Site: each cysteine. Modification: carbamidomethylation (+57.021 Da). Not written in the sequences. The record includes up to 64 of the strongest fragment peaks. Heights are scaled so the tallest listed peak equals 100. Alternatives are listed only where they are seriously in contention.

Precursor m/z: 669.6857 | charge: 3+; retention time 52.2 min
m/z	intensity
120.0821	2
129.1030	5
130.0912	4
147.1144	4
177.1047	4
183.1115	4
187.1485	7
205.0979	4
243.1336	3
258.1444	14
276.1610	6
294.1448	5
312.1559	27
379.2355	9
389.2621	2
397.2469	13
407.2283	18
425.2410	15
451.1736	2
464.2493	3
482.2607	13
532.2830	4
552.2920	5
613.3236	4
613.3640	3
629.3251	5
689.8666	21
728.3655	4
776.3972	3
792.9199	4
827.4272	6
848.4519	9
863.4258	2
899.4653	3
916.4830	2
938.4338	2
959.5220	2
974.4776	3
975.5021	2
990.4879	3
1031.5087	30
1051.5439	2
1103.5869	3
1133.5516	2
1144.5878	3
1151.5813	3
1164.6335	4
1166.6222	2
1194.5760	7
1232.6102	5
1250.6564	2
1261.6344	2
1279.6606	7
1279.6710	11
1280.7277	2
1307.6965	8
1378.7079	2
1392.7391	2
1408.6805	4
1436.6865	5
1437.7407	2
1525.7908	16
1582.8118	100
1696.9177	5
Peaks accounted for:
| m/z | ion |
|---|---|
| 147.1144 | y1 |
| 1051.5439 | y8 |
| 1164.6335 | y9 |
| 1279.6606 | y10 |
| 1378.7079 | y11 |
| 689.8666 | y11 2+ |
| 1525.7908 | y12 |
| 1582.8118 | y13 |
| 848.4519 | y14 2+ |
| 312.1559 | b3 |
| 425.2410 | b4 |
| 482.2607 | b5 |
| 629.3251 | b6 |
| 728.3655 | b13 2+ |
| 129.1030 | y1-H2O |
| 258.1444 | y2-H2O |
| 1261.6344 | y10-H2O |
| 294.1448 | b3-H2O |
| 407.2283 | b4-H2O |
| 464.2493 | b5-H2O |
| 1437.7407 | b13-H2O |
| 183.1115 | a2 |
| 397.2469 | a4 |
| 205.0979 | int GF |
| 243.1336 | int IE |
| 120.0821 | Imm-F |
Rank 1: [Gln->pyro-Glu]-QVTLGFVDLLRDDYIEK
Confidence in the match: 0.99
Also possible: none in contention
Modified residues: cyclisation to pyroglutamate on the N-terminus; Formula: C92H143N21O29; Monoisotopic mass: 2006.0361 Da; Bonds covered: 9 of 16; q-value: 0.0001; Residues whose order the peaks leave open: Q1-T3, L10-D13, Y14-E16

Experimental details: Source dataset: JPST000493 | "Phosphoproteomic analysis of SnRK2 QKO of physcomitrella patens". Sample conditions: organism: Physcomitrella patens. Digestion: trypsin. Tandem mass spectra were obtained on TripleTOF 5600.